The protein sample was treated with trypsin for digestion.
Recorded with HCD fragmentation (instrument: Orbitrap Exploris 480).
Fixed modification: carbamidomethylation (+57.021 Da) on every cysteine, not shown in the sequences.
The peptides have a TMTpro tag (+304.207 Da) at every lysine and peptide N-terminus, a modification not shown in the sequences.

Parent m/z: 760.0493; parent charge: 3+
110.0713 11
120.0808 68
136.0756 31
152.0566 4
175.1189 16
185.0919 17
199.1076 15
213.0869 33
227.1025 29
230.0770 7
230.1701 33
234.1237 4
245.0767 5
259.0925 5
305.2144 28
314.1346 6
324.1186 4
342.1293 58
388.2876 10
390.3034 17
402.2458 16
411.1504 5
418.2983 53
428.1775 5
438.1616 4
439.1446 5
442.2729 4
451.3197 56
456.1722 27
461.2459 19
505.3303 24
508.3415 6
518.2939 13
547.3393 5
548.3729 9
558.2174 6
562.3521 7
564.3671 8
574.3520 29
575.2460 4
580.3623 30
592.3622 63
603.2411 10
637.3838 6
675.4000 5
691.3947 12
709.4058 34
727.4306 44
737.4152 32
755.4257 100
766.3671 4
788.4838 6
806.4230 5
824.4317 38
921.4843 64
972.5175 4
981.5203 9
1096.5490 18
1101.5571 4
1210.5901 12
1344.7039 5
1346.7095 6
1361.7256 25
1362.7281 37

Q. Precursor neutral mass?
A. 2277.126 Da [(m/z − 1.00728) × 3].

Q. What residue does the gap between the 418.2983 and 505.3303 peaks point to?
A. The interval measures 87.0320 and matches serine (S), residue mass 87.0320.

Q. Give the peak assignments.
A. 451.3197 y(1) +K | 580.3623 y(2) +E | 709.4058 y(3) +E | 824.4317 y(4) +D | 921.4843 y(5) +P | 461.2459 y(5)++ | 418.2983 b(1) +I | 505.3303 b(2) +S | 592.3622 b(3) +S | 755.4257 b(4) +Y | 981.5203 b(6) +PE | 1096.5490 b(7) +D | 1210.5901 b(8) +N | 562.3521 y(2)-H2O | 691.3947 y(3)-H2O | 806.4230 y(4)-H2O | 574.3520 b(3)-H2O | 737.4152 b(4)-H2O | 390.3034 a(1) | 564.3671 a(3) | 727.4306 a(4) | 185.0919 internal PD-CO | 199.1076 internal PE-CO | 213.0869 internal PD | 227.1025 internal PE | 230.0770 internal DN | 245.0767 internal ED | 259.0925 internal EE | 324.1186 internal PED-H2O | 342.1293 internal PED | 456.1722 internal PEDN | 603.2411 internal PEDNF | 120.0808 imm(F) | 136.0756 imm(Y) | 305.2144 tag ion

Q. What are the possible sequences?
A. ISSYPEDNFPDEEK
Match confidence: 99%

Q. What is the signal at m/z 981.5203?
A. m/z 981.5203 represents b(6), namely the first 6 residues (ISSYPE), charge 1+.